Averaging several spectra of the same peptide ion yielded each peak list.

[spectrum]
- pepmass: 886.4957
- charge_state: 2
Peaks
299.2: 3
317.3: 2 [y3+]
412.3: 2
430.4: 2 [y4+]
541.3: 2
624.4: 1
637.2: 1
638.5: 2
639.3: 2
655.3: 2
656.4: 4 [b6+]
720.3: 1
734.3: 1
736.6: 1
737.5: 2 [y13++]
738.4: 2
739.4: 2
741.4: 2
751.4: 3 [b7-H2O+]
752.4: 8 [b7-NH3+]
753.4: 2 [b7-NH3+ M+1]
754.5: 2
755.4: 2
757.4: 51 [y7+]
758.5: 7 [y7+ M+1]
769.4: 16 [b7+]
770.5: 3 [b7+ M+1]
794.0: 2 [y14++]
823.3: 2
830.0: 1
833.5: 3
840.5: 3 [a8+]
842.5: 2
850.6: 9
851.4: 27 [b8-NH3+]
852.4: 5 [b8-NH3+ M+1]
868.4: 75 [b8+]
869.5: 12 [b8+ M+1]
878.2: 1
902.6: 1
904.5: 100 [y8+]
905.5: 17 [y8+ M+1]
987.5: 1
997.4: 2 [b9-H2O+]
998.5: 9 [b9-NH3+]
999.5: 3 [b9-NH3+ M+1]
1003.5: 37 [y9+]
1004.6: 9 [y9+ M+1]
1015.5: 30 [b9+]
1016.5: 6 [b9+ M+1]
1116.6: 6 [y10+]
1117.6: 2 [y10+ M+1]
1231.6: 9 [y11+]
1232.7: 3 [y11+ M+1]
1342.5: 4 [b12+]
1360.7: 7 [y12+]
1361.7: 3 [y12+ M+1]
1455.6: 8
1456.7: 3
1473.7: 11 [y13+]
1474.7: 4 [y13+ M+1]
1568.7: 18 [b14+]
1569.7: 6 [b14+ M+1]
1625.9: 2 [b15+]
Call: NAILEDIVFPTEIIGK 0.99
PTMs: none; Chemical formula: C82H134N18O25; Theoretical neutral mass: 1770.9768 Da; Share of listed intensity explained: 90%; Cleavages seen: 12 of 15; Protein: Small ribosomal subunit protein eS7 (rps7, Q10101); Organism: Schizosaccharomyces pombe; Order not fixed by the main ion series: N1-A2, P10-E12

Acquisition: The sample analysed here came from Schizosaccharomyces pombe. How were the ions fragmented? By CID. Fragment m/z values are accurate only to about 0.5.